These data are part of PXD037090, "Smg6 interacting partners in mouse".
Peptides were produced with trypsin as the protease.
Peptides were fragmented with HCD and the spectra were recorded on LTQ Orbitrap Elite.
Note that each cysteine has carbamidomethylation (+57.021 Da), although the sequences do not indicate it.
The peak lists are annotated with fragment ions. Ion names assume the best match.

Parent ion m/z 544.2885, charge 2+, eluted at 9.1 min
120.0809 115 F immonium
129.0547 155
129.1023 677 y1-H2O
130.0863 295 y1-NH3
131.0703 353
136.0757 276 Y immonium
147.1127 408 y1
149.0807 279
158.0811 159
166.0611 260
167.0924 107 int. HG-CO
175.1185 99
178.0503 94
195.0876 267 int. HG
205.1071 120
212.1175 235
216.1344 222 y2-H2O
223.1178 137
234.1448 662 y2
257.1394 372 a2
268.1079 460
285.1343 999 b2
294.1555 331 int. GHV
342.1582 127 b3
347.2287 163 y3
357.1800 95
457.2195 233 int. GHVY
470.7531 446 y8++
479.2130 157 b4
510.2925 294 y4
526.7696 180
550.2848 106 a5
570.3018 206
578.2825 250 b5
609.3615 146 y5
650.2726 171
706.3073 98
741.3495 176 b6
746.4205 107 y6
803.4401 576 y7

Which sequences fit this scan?
FHGHVYLSK - confident

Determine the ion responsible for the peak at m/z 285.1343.
m/z 285.1343 is assigned as b2, that is, the first 2 residues (FH), charge 1+.

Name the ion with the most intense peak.
m/z 285.1343 is due to b2, that is, the first 2 residues (FH), charge 1+.